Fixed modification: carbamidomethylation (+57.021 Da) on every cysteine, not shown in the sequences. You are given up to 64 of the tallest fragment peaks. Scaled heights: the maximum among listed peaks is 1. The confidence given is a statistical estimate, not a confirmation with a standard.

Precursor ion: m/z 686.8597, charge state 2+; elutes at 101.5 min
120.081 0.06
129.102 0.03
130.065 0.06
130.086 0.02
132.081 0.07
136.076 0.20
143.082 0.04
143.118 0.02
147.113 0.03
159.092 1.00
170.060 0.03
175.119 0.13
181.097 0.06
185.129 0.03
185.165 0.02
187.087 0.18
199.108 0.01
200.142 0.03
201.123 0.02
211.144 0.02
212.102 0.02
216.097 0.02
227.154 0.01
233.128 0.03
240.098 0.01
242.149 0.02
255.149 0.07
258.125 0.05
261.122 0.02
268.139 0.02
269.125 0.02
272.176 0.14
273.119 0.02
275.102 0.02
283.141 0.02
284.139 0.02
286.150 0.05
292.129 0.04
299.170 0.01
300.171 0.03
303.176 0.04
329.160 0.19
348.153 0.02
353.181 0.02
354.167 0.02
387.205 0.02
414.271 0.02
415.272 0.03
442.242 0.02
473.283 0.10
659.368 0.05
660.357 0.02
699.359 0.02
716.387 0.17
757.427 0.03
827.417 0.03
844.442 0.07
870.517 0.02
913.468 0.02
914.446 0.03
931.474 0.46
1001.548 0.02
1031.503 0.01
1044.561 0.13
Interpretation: AAWISQGWGIQR
Match probability: 99%
PTMs: none
Formula: C63H93N19O16
Calculated mass: 1371.7048 Da
Explained intensity: 68%
Bond coverage: 9 of 11
Protein: Dimethyl sulfoxide reductase chain A (dmsA, B4EZ02)
Species: Proteus mirabilis
Stretches of unproven order: G9-I10
Peak assignments: 175.119 (y1); 303.176 (y2); 473.283 (y4); 659.368 (y5); 716.387 (y6); 844.442 (y7); 931.474 (y8); 1044.561 (y9); 143.082 (b2); 329.160 (b3); 442.242 (b4); 286.150 (y2-NH3); 699.359 (y6-NH3); 827.417 (y7-NH3); 913.468 (y8-H2O); 914.446 (y8-NH3); 201.123 (internal IS); 216.097 (internal SQ); 242.149 (internal IQ); 258.125 (internal AW); 272.176 (internal WI-CO); 273.119 (internal SQG); 299.170 (internal GIQ); 300.171 (internal WI); 387.205 (internal WIS); 159.092 (Imm-W)

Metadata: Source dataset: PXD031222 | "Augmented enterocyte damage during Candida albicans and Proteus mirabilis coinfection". The study covers Candida albicans and Proteus mirabilis HI4320. Sample conditions: strain: HI4320; medium: KBM cell culture medium; treatment: none (unconditioned medium); time: 5 h. For digestion, trypsin was used. MS/MS acquired on Q Exactive HF.